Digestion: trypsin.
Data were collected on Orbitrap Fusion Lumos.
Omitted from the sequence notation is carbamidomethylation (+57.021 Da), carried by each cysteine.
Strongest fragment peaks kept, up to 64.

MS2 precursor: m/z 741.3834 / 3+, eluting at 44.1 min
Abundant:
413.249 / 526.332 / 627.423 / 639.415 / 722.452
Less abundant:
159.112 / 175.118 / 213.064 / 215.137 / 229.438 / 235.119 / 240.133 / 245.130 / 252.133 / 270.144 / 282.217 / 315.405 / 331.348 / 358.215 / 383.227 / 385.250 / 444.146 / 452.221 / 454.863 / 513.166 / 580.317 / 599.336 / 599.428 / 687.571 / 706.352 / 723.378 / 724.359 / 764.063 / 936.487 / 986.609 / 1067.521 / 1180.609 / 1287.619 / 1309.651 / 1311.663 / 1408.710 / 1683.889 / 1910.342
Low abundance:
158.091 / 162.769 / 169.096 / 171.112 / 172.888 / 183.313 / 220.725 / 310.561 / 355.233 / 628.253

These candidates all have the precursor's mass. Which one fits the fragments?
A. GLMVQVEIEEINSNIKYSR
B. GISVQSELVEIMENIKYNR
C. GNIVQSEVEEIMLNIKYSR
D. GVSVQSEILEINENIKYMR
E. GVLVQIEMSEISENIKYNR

B: GISVQSELVEIMENIKYNR. b and y ion matches: 2 for A, 9 for B, 1 for C, 5 for D and 4 for E.

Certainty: secure, 99%
Assignments: 158.09 = y1-NH3; 171.11 = b2; 175.12 = y1; 240.13 = b3-H2O; 452.22 = y3; 580.32 = y4; 936.49 = y7; 1067.52 = y8; 1180.61 = y9; 1309.65 = y10; 1408.71 = y11